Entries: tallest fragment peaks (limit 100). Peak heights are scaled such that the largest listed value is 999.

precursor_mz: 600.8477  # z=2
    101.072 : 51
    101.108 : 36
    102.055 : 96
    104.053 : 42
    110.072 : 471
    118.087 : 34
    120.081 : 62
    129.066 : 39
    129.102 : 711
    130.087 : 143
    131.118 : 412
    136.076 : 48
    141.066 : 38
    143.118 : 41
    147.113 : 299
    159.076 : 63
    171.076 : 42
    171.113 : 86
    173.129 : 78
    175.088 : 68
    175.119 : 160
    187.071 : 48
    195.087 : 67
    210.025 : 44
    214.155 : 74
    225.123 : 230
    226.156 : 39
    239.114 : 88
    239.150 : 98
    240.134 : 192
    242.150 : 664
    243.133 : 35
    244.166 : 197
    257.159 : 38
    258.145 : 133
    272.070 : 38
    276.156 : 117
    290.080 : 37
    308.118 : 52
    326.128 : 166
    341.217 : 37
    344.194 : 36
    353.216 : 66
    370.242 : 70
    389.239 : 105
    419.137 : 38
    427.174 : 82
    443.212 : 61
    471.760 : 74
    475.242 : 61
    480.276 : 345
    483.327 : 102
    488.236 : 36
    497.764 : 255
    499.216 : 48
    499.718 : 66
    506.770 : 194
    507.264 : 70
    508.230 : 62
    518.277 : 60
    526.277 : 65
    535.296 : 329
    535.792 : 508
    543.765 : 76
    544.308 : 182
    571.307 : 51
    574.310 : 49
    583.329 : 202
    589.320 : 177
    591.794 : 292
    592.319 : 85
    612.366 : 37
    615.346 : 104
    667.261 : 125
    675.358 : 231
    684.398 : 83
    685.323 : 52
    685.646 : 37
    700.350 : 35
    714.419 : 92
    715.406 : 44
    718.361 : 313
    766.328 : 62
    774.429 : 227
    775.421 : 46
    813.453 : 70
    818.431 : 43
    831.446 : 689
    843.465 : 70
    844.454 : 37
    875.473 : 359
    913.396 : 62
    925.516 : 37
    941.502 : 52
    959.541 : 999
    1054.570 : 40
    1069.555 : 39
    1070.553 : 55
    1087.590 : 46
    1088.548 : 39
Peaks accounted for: 101.072 is immonium Q; 101.108 is immonium K; 102.055 is immonium E; 129.102 is y1-H2O; 130.087 is y1-NH3; 147.113 is y1; 214.155 is a2; 225.123 is b2-NH3; 242.150 is b2; 243.133 is internal LE; 257.159 is internal QK; 258.145 is y2-H2O; 276.156 is y2; 353.216 is b3-NH3; 370.242 is b3; 389.239 is y3; 443.212 is internal LEAE; 471.760 is y8-NH3^2; 480.276 is y8^2; 483.327 is b4; 518.277 is y4; 535.296 is y9-H2O^2; 535.792 is y9-NH3^2; 544.308 is y9^2; 571.307 is y5-H2O; 589.320 is y5; 612.366 is b5; 700.350 is y6-H2O; 718.361 is y6; 831.446 is y7; 959.541 is y8; 1054.570 is b9; 1070.553 is y9-NH3; 1087.590 is y9
Top candidate: IQKLEAELEK (confidence 0.99)
Mods: none
Matched intensity: 52%
Organism: Homo sapiens
Order not shown by the fragments: none

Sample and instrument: Organism of origin: Homo sapiens. Experimental condition: strain: HUVEC; material: endothelial cell lysate immunoprecipitate; method: nanoLC-MS/MS Q Exactive, label-free DDA. Digestion: trypsin. The technique used to fragment the peptides was HCD.